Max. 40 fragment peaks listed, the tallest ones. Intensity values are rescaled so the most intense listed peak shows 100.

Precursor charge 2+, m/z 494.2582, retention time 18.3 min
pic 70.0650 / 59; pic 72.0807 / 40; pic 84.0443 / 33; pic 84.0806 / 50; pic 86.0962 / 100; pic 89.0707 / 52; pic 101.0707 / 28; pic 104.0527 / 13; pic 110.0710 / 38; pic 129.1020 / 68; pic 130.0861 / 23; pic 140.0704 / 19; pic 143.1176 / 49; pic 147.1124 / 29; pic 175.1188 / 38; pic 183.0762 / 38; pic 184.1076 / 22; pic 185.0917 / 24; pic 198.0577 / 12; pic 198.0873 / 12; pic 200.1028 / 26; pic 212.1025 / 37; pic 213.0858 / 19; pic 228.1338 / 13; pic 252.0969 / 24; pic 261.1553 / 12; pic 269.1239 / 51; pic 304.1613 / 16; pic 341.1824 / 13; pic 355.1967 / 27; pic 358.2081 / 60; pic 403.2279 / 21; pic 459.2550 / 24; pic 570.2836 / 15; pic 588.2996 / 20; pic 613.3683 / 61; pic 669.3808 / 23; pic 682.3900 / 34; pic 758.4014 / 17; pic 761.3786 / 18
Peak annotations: 147.1124 is y1 | 261.1553 is y2 | 358.2081 is y3 | 459.2550 is y4 | 588.2996 is y5 | 758.4014 is y7 | 129.1020 is y1-H2O | 130.0861 is y1-NH3 | 341.1824 is y3-NH3 | 570.2836 is y5-H2O | 212.1025 is b2-H2O | 213.0858 is b2-NH3 | 269.1239 is b3-H2O | 101.0707 is a1 | 70.0650 is imm(P) | 84.0443 is imm(E-H2O) | 84.0806 is imm(K-NH3) | 86.0962 is imm(L/I)
Rank 1: QTGIETPNK
Estimated confidence: 99%
Competing matches: -
PTMs: none
Elemental formula: C41H70N12O16
Monoisotopic mass: 986.5033 Da
Precursor error: -1.4 ppm
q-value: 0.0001
Measured neutral mass: 986.502 Da
Order not shown by the fragments: Q1-T2, G3-I4

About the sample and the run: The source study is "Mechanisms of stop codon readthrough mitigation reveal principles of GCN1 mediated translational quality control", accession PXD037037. The study covers Caenorhabditis elegans and Homo sapiens. The protease here was trypsin. Acquisition details: instrument Q Exactive HF, fragmentation HCD.